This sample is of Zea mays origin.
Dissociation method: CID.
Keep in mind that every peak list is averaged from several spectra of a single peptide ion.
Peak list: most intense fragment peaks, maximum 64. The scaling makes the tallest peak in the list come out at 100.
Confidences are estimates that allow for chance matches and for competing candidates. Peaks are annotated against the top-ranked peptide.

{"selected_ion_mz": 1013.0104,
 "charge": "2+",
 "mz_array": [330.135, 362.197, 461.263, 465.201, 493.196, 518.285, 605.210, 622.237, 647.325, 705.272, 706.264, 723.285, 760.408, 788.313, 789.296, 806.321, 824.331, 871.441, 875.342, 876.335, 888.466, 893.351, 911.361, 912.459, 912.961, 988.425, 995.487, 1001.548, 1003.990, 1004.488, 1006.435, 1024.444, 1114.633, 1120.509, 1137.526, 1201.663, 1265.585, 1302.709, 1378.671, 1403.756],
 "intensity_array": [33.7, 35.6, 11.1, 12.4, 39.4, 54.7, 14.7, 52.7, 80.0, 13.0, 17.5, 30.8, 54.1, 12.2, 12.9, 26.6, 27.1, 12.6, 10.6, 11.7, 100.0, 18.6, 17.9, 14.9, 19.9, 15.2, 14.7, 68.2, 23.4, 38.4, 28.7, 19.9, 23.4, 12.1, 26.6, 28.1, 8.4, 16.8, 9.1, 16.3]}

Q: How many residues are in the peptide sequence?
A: It has 18 residues.

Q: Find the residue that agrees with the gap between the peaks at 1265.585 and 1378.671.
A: Here the gap is 113.086, a match for leucine or isoleucine (L/I) with its residue mass of 113.084.

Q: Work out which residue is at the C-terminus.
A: Residue: lysine (K).

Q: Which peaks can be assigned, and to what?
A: 330.135 (b3); 362.197 (y3); 461.263 (y4); 465.201 (a4); 493.196 (b4); 518.285 (y5); 605.210 (b5-NH3); 622.237 (b5); 647.325 (y6); 705.272 (b6-H2O); 706.264 (b6-NH3); 723.285 (b6); 760.408 (y7); 806.321 (b7-H2O); 824.331 (b7); 871.441 (y8-NH3); 888.466 (y8); 893.351 (b8-H2O); 911.361 (b8); 912.459 (y16^2); 912.961 (y16^2 iso1); 1001.548 (y9); 1003.990 (prec-H2O^2); 1004.488 (prec-NH3^2); 1006.435 (b9-H2O); 1024.444 (b9); 1114.633 (y10); 1120.509 (b10-NH3); 1137.526 (b10); 1201.663 (y11); 1265.585 (b11); 1302.709 (y12); 1378.671 (b12); 1403.756 (y13)

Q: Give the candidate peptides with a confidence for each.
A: SNQYETTSLIQIEGVNTK (confidence 0.99)